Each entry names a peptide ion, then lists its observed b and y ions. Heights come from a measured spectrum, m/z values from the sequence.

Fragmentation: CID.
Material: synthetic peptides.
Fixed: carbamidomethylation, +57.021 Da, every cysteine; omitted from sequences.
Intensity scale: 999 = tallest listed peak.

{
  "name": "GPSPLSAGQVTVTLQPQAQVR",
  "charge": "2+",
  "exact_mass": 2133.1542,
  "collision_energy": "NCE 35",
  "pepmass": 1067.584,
  "mz_values": [339.166, 402.246, 452.250, 473.283, 539.282, 570.330, 601.342, 610.320, 667.341, 670.388, 698.394, 734.418, 795.400, 798.447, 826.453, 894.468, 898.505, 939.537, 947.031, 995.516, 1039.074, 1040.585, 1094.584, 1139.653, 1195.632, 1240.701, 1308.716, 1339.769, 1436.774, 1467.828, 1524.849, 1533.827, 1595.886, 1661.886, 1682.918, 1732.923, 1796.002, 1860.981, 1893.055, 1960.050, 1980.087],
  "intensity_values": [2, 16, 23, 21, 19, 3, 15, 27, 23, 1, 999, 3, 42, 3, 382, 173, 4, 150, 344, 73, 5, 558, 136, 131, 77, 425, 120, 166, 351, 47, 192, 8, 68, 17, 64, 18, 5, 6, 2, 23, 7],
  "ion": ["b4", "y3", "b5", "y4", "b6", "y10^2+", "y5", "b7", "b8", "y12^2+", "y6", "y13^2+", "b9", "y15^2+", "y7", "b10", "y17^2+", "y8", "y18^2+", "b11", "y20^2+", "y9", "b12", "y10", "b13", "y11", "b14", "y12", "b15", "y13", "y14", "b16", "y15", "b17", "y16", "b18", "y17", "b19", "y18", "b20", "y19"]
}

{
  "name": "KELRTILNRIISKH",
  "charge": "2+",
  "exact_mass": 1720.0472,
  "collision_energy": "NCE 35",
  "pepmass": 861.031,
  "mz_values": [258.145, 284.172, 371.204, 371.229, 434.262, 484.288, 490.804, 527.330, 547.346, 562.849, 597.372, 619.391, 628.378, 675.920, 675.933, 719.449, 732.462, 741.462, 753.473, 783.496, 796.983, 854.546, 867.516, 968.589, 980.600, 1093.684, 1124.690, 1194.732, 1237.774, 1350.833, 1350.858, 1437.890, 1463.917, 1565.985, 1592.959],
  "intensity_values": [1, 3, 12, 12, 2, 5, 2, 26, 6, 29, 22, 12, 13, 19, 19, 56, 765, 9, 23, 999, 44, 7, 7, 18, 11, 17, 11, 49, 2, 3, 3, 8, 4, 14, 2],
  "ion": ["b2", "y2", "y3", "b3", "y7^2+", "y4", "y8^2+", "b4", "y9^2+", "b9^2+", "y5", "b10^2+", "b5", "y11^2+", "b11^2+", "b12^2+", "y12^2+", "b6", "y6", "b13^2+", "y13^2+", "b7", "y7", "b8", "y8", "y9", "b9", "y10", "b10", "y11", "b11", "b12", "y12", "b13", "y13"]
}

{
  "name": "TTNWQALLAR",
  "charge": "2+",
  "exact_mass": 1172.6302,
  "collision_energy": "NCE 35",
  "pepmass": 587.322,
  "mz_values": [175.119, 203.103, 246.156, 272.184, 317.146, 336.214, 359.240, 429.253, 472.324, 486.275, 503.225, 536.799, 543.361, 631.283, 671.420, 702.321, 815.405, 857.499, 928.489, 971.542, 999.526, 1072.590],
  "intensity_values": [88, 158, 360, 3, 88, 1, 743, 104, 462, 936, 296, 114, 835, 208, 999, 131, 230, 682, 184, 886, 113, 6],
  "ion": ["y1", "b2", "y2", "y5^2+", "b3", "y6^2+", "y3", "y7^2+", "y4", "y8^2+", "b4", "y9^2+", "y5", "b5", "y6", "b6", "b7", "y7", "b8", "y8", "b9", "y9"]
}

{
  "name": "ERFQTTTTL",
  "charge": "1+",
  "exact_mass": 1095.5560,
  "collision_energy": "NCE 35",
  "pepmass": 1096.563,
  "mz_values": [334.197, 433.219, 435.245, 536.293, 561.278, 662.326, 664.351, 763.373, 811.420, 864.421, 965.469, 967.521],
  "intensity_values": [3, 27, 7, 10, 53, 36, 8, 33, 40, 51, 314, 999],
  "ion": ["y3", "b3", "y4", "y5", "b4", "b5", "y6", "b6", "y7", "b7", "b8", "y8"]
}